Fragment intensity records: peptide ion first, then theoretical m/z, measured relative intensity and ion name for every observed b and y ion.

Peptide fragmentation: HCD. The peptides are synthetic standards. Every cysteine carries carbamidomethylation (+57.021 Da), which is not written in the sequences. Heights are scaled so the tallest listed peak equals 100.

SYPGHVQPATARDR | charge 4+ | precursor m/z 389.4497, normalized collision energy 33
175.119,"53" [y1]
251.103,"10" [b2]
290.146,"4" [y2]
309.670,"4" [y5++]
345.188,"11" [y6++]
384.207,"81" [y10+++]
393.714,"79" [y7++]
403.215,"35" [y11+++]
435.565,"34" [y12+++]
457.744,"46" [y8++]
469.230,"2" [b9++]
507.278,"100" [y9++]
517.284,"2" [y4]
575.807,"22" [y10++]
604.318,"54" [y11++]
618.332,"5" [y5]
689.369,"3" [y6]
786.422,"20" [y7]
914.480,"5" [y8]
1013.549,"2" [y9]

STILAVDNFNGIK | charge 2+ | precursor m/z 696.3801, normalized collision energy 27
147.113,"9" [y1]
189.087,"17" [b2]
260.197,"2" [y2]
302.171,"55" [b3]
317.218,"7" [y3]
415.255,"24" [b4]
431.261,"8" [y4]
453.738,"2" [y8++]
486.292,"18" [b5]
489.256,"1" [y9++]
545.798,"5" [y10++]
578.330,"6" [y5]
585.361,"3" [b6]
602.340,"4" [y11++]
692.373,"17" [y6]
807.400,"56" [y7]
906.468,"75" [y8]
977.505,"100" [y9]
1090.589,"46" [y10]
1132.563,"1" [b11]
1203.673,"5" [y11]

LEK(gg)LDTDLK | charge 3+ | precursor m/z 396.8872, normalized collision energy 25
147.113,"25" [y1]
238.639,"4" [y4++]
243.134,"49" [b2]
260.197,"100" [y2]
296.153,"3" [y5++]
299.682,"2" [b4++]
352.695,"2" [y6++]
357.195,"5" [b5++]
375.224,"19" [y3]
473.764,"33" [y7++]
476.271,"57" [y4]
485.272,"24" [b3]
591.298,"87" [y5]
598.356,"4" [b4]
704.383,"36" [y6]
713.383,"3" [b5]
929.457,"1" [b7]

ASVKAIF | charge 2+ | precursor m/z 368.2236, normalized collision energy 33
159.076,"25" [b2]
166.086,"100" [y1]
258.145,"3" [b3]
279.170,"7" [y2]
350.207,"3" [y3]
386.240,"70" [b4]
457.277,"58" [b5]
478.302,"29" [y4]
570.361,"7" [b6]
577.371,"8" [y5]
664.403,"4" [y6]

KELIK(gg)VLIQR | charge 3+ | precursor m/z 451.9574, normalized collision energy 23
175.119,"5" [y1]
208.634,"3" [y3++]
258.145,"5" [b2]
265.176,"11" [y4++]
303.178,"27" [y2]
314.711,"3" [y5++]
363.729,"25" [b5++]
371.229,"10" [b3]
413.263,"23" [b6++]
416.262,"100" [y3]
435.780,"37" [y6++]
469.805,"28" [b7++]
484.313,"49" [b4]
492.322,"6" [y7++]
526.347,"4" [b8++]
529.346,"95" [y4]
548.864,"2" [y8++]
613.385,"4" [y9++]
628.414,"44" [y5]
726.451,"17" [b5]
825.519,"17" [b6]
938.603,"5" [b7]

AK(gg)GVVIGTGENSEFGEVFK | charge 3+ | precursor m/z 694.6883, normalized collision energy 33
147.113,"32" [y1]
197.128,"2" [y3++]
294.181,"71" [y2]
314.182,"21" [b2]
341.716,"4" [b6++]
363.695,"2" [y6++]
371.204,"12" [b3]
393.250,"35" [y3]
449.261,"2" [b9++]
470.272,"35" [b4]
522.292,"15" [y4]
569.341,"96" [b5]
579.314,"78" [y5]
614.320,"4" [b12++]
682.425,"56" [b6]
726.382,"100" [y6]
739.446,"31" [b7]
840.494,"14" [b8]
855.425,"41" [y7]
856.430,"20" [y16++]
897.515,"12" [b9]
942.457,"56" [y8]
1026.558,"9" [b10]
1056.500,"49" [y9]
1185.542,"10" [y10]
1242.564,"18" [y11]
1343.611,"3" [y12]
1400.633,"10" [y13]

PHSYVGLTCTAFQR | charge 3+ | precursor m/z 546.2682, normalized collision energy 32
175.119,"22" [y1]
235.119,"38" [b2]
303.178,"16" [y2]
322.151,"7" [b3]
377.698,"6" [b7++]
391.684,"7" [y6++]
428.222,"5" [b8++]
442.208,"5" [y7++]
450.246,"50" [y3]
485.214,"7" [b4]
521.283,"70" [y4]
584.283,"20" [b5]
622.331,"100" [y5]
641.304,"61" [b6]
754.388,"47" [b7]
782.361,"66" [y6]
855.436,"7" [b8]
883.409,"34" [y7]